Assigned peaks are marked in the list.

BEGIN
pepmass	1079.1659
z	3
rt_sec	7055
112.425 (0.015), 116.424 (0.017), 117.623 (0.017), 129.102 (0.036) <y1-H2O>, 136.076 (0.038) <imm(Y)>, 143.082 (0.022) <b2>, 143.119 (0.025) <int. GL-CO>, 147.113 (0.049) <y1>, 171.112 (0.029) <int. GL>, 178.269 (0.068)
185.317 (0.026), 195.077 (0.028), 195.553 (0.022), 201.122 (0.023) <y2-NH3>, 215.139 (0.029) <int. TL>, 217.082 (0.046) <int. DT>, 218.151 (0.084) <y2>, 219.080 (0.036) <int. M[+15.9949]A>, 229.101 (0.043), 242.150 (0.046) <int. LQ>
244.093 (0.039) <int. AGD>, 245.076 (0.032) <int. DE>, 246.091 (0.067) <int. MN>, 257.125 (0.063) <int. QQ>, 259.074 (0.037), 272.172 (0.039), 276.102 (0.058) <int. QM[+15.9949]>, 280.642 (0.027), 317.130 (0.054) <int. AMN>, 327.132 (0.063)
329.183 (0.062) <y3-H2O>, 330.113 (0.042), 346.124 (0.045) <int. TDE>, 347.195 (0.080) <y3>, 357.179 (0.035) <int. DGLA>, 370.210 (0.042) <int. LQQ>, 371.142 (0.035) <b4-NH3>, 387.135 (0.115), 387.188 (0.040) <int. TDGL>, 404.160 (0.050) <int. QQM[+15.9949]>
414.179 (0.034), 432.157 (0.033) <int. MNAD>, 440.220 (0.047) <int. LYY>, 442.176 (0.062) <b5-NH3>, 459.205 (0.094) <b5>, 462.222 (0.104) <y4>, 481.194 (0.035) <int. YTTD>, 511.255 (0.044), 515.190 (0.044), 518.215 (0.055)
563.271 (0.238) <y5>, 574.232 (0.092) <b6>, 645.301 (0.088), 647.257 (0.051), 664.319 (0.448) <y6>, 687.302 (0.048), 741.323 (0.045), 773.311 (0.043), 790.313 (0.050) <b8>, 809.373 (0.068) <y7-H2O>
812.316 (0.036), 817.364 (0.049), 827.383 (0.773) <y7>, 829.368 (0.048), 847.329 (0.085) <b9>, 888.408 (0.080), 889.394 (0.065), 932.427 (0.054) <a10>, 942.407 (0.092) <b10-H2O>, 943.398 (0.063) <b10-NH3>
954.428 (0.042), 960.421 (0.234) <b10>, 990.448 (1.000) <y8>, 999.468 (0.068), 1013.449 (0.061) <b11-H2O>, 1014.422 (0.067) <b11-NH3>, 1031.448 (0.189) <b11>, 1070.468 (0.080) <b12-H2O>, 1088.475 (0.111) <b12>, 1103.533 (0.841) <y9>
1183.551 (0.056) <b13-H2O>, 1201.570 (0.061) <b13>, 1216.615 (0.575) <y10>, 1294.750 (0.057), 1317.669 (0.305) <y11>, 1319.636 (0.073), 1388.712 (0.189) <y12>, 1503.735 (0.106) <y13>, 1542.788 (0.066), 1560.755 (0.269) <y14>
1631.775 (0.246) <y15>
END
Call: AAMNADTDGLAGLQQM[+15.9949]AGDATLLYYTTDEAK
P(correct): 99%
Other candidates: n/a
Modifications: oxidation on M16 | Elemental formula: C136H215N35O52S2 | Mass error: +1.9 ppm | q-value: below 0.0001 | Protein match: 1,4-dihydroxy-2-naphthoyl-CoA synthase (menB, Q99V48) | Organism: Staphylococcus aureus | Order not fixed by the main ion series: M3-A5, T7-D8, Q14-M16

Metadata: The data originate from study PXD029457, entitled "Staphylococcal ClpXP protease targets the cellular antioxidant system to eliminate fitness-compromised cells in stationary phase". Sample origin: Staphylococcus aureus. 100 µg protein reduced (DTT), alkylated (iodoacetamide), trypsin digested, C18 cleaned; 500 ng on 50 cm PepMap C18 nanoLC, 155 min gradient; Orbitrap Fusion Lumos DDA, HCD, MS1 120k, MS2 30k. The digestion used trypsin. MS used: Orbitrap Fusion Lumos.